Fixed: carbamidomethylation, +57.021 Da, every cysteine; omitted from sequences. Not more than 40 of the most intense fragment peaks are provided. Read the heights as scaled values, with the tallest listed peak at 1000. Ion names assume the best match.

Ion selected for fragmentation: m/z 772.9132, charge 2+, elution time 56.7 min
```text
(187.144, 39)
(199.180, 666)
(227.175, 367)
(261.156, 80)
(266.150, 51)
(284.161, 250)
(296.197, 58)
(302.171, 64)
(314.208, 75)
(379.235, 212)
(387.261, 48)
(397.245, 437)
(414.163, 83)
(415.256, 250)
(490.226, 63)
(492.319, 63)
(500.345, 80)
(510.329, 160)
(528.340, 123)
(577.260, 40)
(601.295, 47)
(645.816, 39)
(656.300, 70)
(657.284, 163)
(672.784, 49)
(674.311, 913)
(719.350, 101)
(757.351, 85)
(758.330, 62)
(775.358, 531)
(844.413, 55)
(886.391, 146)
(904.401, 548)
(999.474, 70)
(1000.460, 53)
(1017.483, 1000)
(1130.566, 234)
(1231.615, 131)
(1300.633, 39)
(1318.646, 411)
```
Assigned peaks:
261.156 → y_2 +NK
490.226 → y_4 +ND
577.260 → y_5 +S
674.311 → y_6 +P
775.358 → y_7 +T
904.401 → y_8 +E
1017.483 → y_9 +I
1130.566 → y_10 +I
1231.615 → y_11 +T
1318.646 → y_12 +S
227.175 → b_2 +II
314.208 → b_3 +S
415.256 → b_4 +T
528.340 → b_5 +I
656.300 → y_6-18
657.284 → y_6-17
757.351 → y_7-18
758.330 → y_7-17
886.391 → y_8-18
999.474 → y_9-18
1000.460 → y_9-17
1300.633 → y_12-18
296.197 → b_3-18
397.245 → b_4-18
510.329 → b_5-18
199.180 → a_2
387.261 → a_4
500.345 → a_5
284.161 → internal IST-18
302.171 → internal IST
414.163 → internal PSND
ID: IISTIIETPSNDNK
Est. probability: 0.99
Molecular formula: C66H113N17O25 | Theoretical neutral mass: 1543.8094 Da | Intensity explained: 92% | Protein: Uncharacterized protein (KIW84_013052, A0A9D5GXH4)

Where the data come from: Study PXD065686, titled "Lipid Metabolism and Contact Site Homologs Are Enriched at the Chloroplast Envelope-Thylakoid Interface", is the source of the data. Sample source (organism): Lathyrus oleraceus. Sample conditions: material: chloroplast membrane fraction; extract: sucrose gradient membrane fraction, in-gel tryptic digest. Digestion protease: trypsin. Instrument used: Orbitrap Eclipse.